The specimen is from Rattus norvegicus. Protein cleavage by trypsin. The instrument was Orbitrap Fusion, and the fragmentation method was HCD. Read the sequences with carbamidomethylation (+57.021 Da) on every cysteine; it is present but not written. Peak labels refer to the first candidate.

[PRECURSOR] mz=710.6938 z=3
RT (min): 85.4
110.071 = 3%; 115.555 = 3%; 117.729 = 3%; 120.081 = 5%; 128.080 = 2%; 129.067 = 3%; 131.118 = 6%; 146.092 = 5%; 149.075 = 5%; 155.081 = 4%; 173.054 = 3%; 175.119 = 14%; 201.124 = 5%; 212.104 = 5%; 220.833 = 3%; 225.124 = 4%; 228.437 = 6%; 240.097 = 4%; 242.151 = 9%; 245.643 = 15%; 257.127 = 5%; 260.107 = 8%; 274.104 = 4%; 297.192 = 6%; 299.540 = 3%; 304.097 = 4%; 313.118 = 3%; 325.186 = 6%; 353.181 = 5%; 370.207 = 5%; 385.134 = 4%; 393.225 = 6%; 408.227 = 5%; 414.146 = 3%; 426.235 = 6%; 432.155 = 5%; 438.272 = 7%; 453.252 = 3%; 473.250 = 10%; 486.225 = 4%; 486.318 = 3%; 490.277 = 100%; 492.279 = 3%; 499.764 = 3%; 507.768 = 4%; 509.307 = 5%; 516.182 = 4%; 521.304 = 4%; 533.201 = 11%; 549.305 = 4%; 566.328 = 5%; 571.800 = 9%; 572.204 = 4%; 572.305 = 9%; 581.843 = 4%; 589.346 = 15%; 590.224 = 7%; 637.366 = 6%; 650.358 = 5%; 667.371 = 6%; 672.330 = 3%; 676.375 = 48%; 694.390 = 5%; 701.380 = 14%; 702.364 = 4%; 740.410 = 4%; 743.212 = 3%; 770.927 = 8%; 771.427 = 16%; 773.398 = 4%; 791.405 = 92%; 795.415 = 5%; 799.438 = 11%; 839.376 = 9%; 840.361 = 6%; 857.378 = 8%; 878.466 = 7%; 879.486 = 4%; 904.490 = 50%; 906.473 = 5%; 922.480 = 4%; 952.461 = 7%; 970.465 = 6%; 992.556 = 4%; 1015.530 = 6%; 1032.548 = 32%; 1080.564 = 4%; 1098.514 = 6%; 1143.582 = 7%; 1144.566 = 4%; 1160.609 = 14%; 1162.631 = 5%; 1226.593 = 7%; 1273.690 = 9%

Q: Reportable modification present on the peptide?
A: No.

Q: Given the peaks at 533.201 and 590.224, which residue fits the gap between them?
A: The peaks are 57.023 apart, matching glycine (G) with residue mass 57.021.

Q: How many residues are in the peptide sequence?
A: Peptide length = 20 residues.

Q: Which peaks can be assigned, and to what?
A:
175.119	y(1) +R
393.225	y(3) +AF
490.277	y(4) +P
245.643	y(4)(2+)
589.346	y(5) +V
676.375	y(6) +S
791.405	y(7) +D
904.490	y(8) +L
1032.548	y(9) +Q
1160.609	y(10) +Q
1273.690	y(11) +L
770.927	y(14)(2+) +PGL
799.438	y(15)(2+) +G
173.054	b(2) +GD
304.097	b(3) +M
432.155	b(4) +Q
533.201	b(5) +T
590.224	b(6) +G
857.378	b(9) +PGL
970.465	b(10) +L
1098.514	b(11) +Q
1226.593	b(12) +Q
473.250	y(4)-NH3
773.398	y(7)-H2O
1015.530	y(9)-NH3
507.768	y(9)-H2O(2+)
1143.582	y(10)-NH3
571.800	y(10)-H2O(2+)
414.146	b(4)-H2O
516.182	b(5)-NH3
839.376	b(9)-H2O
840.361	b(9)-NH3
952.461	b(10)-H2O
155.081	int. GP
212.104	int. GPG
242.151	int. LQ
260.107	int. MQ
325.186	int. GPGL
370.207	int. LQQ
509.307	int. PGLLQ
637.366	int. PGLLQQ
120.081	immonium F
572.305	y(10)-H2O(2+) M+1

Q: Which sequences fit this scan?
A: GDMQTGPGLLQQLDSVPAFR (99%)

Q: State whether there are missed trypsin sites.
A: Missed sites: 0.

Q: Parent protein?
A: Stabilin 1 (Stab1, D3ZWH1), residues 1225 to 1244.

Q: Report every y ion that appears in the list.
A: y1, y3, y4, y5, y6, y7, y8, y9, y10, y11, y14 and y15.

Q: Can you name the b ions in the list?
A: b2, b3, b4, b5, b6, b9, b10, b11 and b12.